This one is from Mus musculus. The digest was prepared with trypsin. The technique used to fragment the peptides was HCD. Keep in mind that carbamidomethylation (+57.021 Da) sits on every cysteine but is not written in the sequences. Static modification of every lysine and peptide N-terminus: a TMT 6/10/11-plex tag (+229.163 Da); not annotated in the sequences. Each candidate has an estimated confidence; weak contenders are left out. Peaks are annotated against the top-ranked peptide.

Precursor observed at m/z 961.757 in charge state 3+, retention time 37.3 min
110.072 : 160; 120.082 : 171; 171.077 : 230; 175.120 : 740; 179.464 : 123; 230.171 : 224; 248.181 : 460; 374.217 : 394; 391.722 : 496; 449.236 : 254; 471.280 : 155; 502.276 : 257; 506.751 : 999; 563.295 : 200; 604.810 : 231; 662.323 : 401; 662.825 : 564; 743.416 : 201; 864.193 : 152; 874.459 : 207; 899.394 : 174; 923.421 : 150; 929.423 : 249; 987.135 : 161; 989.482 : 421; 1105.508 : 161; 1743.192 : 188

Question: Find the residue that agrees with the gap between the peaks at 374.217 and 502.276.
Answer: It works out to 128.059, which fits glutamine (Q) (residue mass 128.059).

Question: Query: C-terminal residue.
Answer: Arginine (R).

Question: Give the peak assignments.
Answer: 175.120 (y1 +R); 374.217 (y3 +AQ); 502.276 (y4 +Q); 743.416 (y6 +QL); 874.459 (y7 +M); 989.482 (y8 +D); 391.722 (b5++); 449.236 (b6++ +D); 506.751 (b7++ +D); 563.295 (b8++ +L); 604.810 (b9-H3PO4++); 662.323 (b10-H3PO4++); 230.171 (cleaved tag); 662.825 (b10-H3PO4++ 13C)

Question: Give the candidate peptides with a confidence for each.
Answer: RPSPDDDLT[Phospho]DEDNDDMQLQAQR, high, 99%

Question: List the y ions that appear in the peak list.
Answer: y1, y3, y4, y6, y7 and y8.

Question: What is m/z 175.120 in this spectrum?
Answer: Peak at m/z 175.120, assigned y1: the last residue (R), charge 1+.

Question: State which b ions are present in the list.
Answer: b5, b6, b7 and b8.